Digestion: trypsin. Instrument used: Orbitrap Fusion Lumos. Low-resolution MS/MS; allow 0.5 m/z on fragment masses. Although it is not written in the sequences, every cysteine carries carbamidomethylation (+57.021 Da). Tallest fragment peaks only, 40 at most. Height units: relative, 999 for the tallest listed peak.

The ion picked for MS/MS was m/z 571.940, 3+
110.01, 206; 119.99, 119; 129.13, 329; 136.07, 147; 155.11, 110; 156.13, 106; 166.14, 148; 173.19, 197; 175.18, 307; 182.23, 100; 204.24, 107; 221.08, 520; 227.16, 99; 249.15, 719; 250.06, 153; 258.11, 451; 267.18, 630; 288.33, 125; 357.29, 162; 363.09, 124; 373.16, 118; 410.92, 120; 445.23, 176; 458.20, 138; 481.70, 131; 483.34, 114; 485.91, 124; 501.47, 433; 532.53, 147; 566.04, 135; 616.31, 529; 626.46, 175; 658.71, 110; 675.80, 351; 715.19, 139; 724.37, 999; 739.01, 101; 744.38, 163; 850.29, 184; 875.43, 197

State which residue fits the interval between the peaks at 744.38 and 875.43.
The residue matching the gap of 131.05 is methionine (M), residue mass 131.04.

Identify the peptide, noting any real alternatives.
EHPCVESMKDNVLR
Confidence: 0.98
Not ruled out: none close

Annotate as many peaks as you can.
175.18 → y1
288.33 → y2
501.47 → y4
616.31 → y5
744.38 → y6
875.43 → y7
481.70 → y8^2+
675.80 → y11^2+
724.37 → y12^2+
267.18 → b2
485.91 → b8^2+
249.15 → b2-H2O
483.34 → y4-H2O or y12^3+
566.04 → parent-H2O^3+
110.01 → H immonium

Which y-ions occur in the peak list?
y1, y2, y4, y5, y6, y7, y8, y11 and y12.

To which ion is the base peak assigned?
Identity of m/z 724.37: y12^2+ - the last 12 residues (PCVESMKDNVLR), charge 2+.

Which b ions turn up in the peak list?
b2 and b8.